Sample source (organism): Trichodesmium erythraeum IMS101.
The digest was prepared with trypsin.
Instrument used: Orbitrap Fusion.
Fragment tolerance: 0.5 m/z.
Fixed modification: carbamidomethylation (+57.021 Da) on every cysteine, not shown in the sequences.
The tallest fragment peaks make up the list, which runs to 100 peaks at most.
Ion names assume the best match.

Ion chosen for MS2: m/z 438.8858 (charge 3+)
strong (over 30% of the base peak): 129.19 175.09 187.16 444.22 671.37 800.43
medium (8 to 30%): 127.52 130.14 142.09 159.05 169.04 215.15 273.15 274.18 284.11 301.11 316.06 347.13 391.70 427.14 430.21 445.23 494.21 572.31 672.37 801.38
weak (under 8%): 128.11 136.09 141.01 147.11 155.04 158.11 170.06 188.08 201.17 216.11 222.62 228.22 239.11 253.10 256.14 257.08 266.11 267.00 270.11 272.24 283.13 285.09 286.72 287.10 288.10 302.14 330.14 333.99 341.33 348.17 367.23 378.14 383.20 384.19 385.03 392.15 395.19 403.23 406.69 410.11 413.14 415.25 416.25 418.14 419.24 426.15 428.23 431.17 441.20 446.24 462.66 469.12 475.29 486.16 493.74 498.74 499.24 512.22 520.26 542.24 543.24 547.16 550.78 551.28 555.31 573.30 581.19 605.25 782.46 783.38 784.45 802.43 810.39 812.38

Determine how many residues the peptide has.
Length: 11 residues.

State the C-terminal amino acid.
Arginine (R)

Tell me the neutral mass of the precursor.
Using (m/z − 1.00728) × 3, the mass is 1313.636 Da.

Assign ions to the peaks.
175.09 y1, 347.13 y3, 444.22 y4, 572.31 y5, 671.37 y6, 800.43 y7, 494.21 y8^2, 215.15 b2, 273.15 y2-NH3, 391.70 y7-H2O^2, 187.16 a2, 301.11 a3, 427.14 y4-NH3 or b7-H2O^2, 159.05 W immonium, 445.23 y4+i, 573.30 y5+i, 672.37 y6+i, 801.38 y7+i

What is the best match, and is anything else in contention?
DVNWEVKPGDR (confident)